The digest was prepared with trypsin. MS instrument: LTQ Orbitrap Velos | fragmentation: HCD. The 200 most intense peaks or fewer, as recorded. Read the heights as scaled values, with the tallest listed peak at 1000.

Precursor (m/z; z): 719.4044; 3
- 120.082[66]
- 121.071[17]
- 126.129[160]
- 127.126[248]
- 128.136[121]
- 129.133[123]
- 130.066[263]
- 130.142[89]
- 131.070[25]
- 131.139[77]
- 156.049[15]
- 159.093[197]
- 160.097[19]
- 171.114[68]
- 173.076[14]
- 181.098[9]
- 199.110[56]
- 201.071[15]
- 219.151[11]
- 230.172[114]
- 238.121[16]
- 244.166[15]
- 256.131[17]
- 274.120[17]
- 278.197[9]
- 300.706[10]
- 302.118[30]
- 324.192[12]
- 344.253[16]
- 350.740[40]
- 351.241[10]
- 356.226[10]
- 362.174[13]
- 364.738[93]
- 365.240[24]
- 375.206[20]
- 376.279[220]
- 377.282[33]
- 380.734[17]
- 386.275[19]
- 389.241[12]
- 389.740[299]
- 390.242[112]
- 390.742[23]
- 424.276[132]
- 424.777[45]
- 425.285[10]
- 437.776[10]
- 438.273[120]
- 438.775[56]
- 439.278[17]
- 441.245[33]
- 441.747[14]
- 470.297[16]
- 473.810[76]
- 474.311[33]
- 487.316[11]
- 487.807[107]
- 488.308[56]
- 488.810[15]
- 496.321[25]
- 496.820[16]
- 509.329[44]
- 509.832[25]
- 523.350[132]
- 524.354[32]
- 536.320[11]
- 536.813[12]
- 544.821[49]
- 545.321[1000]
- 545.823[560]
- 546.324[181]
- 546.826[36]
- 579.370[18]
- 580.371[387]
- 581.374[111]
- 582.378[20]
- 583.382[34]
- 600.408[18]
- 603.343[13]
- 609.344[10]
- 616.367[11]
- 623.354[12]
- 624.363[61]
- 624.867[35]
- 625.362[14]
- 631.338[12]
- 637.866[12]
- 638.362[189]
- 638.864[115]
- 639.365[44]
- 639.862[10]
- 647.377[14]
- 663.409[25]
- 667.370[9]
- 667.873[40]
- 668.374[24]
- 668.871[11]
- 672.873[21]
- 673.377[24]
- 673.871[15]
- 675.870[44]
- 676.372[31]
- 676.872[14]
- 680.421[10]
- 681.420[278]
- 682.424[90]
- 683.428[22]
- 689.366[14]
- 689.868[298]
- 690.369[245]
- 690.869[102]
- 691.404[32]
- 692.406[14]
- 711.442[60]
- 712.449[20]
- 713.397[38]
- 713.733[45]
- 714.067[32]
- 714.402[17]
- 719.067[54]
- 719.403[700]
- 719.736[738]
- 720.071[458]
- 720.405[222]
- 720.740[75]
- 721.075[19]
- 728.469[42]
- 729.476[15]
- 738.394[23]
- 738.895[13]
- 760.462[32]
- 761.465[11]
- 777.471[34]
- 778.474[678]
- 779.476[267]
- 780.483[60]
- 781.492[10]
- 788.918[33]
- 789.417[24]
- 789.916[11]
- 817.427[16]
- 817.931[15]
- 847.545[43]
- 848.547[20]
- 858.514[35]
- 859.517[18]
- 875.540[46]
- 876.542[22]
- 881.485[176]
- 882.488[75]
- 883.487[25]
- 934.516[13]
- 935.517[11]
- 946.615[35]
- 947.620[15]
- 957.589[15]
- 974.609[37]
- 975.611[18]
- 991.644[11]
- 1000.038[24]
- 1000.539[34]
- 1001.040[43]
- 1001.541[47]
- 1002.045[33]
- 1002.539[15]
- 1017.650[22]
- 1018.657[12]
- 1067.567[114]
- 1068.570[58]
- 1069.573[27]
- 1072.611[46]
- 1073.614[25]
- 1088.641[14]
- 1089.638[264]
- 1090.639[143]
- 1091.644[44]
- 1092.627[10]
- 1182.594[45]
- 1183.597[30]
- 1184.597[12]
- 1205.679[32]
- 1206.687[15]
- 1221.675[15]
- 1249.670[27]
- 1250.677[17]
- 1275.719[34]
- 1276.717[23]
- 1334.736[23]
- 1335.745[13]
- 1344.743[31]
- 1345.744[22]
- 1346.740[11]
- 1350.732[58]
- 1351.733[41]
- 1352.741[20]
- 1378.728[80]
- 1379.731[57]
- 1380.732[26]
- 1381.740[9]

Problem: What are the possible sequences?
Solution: [TMT6plex]-RTIQFVDWCPTGFK[TMT6plex] 99%

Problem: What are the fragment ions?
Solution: imm(F) = 120.082 | tag reporter = 126.129 | tag reporter = 127.126 | tag reporter = 128.136 | tag reporter = 129.133 | tag reporter = 130.142 | tag reporter = 131.139 | imm(W) = 159.093 | imm(W) M+1 = 160.097 | internal-PT-CO = 171.114 | internal-CP-CO = 173.076 | internal-PT-H2O = 181.098 | internal-PT = 199.110 | internal-CP = 201.071 | tag ion = 230.172 | internal-PTG-H2O = 238.121 | b2(2+) = 244.166 | internal-PTG = 256.131 | internal-DW-CO = 274.120 | b3(2+) = 300.706 | internal-DW = 302.118 | b4-NH3(2+) = 356.226 | internal-FVD = 362.174 | b4(2+) = 364.738 | b4(2+) M+1 = 365.240 | internal-QFV = 375.206 | y1 = 376.279 | y1 M+1 = 377.282 | y5-H2O(2+) = 380.734 | b1 = 386.275 | y5(2+) = 389.740 | y5(2+) M+1 = 390.242 | y5(2+) M+2 = 390.742 | b5(2+) = 438.273 | b5(2+) M+1 = 438.775 | b5(2+) M+2 = 439.278 | y6(2+) = 441.245 | y6(2+) M+1 = 441.747 | b2-NH3 = 470.297 | b6(2+) = 487.807 | b6(2+) M+1 = 488.308 | b6(2+) M+2 = 488.810 | y2 = 523.350 | y2 M+1 = 524.354 | b7-H2O(2+) = 536.320 | b7-NH3(2+) = 536.813 | b7(2+) = 545.321 | b7(2+) M+1 = 545.823 | b7(2+) M+2 = 546.324 | b7(2+) M+3 = 546.826 | y3 = 580.371 | y3 M+1 = 581.374 | y3 M+2 = 582.378 | b3-NH3 = 583.382 | b3 = 600.408 | b8(2+) = 638.362 | b8(2+) M+1 = 638.864 | b8(2+) M+2 = 639.365 | b8(2+) M+3 = 639.862 | y4-H2O = 663.409 | y4 = 681.420 | y4 M+1 = 682.424 | y4 M+2 = 683.428 | b9(2+) = 689.868 | b9(2+) M+1 = 690.369 | b9(2+) M+2 = 690.869 | b4-NH3 = 711.442 | b4-NH3 M+1 = 712.449 | prec-H2O(3+) = 713.397 | prec-H2O(3+) M+1 = 713.733 | prec-H2O(3+) M+2 = 714.067 | prec-H2O(3+) M+3 = 714.402 | prec(3+) = 719.403 | prec(3+) M+1 = 719.736 | prec(3+) M+2 = 720.071 | prec(3+) M+3 = 720.405 | b4 = 728.469 | b4 M+1 = 729.476 | b10(2+) = 738.394 | b10(2+) M+1 = 738.895 | y5-H2O = 760.462 | y5-H2O M+1 = 761.465 | y5 = 778.474 | y5 M+1 = 779.476 | y5 M+2 = 780.483 | y5 M+3 = 781.492 | b11(2+) = 788.918 | b11(2+) M+1 = 789.417 | b11(2+) M+2 = 789.916 | b12(2+) = 817.427 | b12(2+) M+1 = 817.931 | a5 = 847.545 | a5 M+1 = 848.547 | b5-NH3 = 858.514 | b5-NH3 M+1 = 859.517 | b5 = 875.540 | b5 M+1 = 876.542 | y6 = 881.485 | y6 M+1 = 882.488 | y6 M+2 = 883.487 | a6 = 946.615 | a6 M+1 = 947.620 | b6-NH3 = 957.589 | b6 = 974.609 | b6 M+1 = 975.611 | y7 = 1067.567 | y7 M+1 = 1068.570 | y7 M+2 = 1069.573 | b7-NH3 = 1072.611 | b7-NH3 M+1 = 1073.614 | b7 = 1089.638 | b7 M+1 = 1090.639 | b7 M+2 = 1091.644 | y8 = 1182.594 | y8 M+1 = 1183.597 | y8 M+2 = 1184.597 | b8 = 1275.719 | b8 M+1 = 1276.717 | a9 = 1350.732 | a9 M+1 = 1351.733 | a9 M+2 = 1352.741 | b9 = 1378.728 | b9 M+1 = 1379.731 | b9 M+2 = 1380.732 | b9 M+3 = 1381.740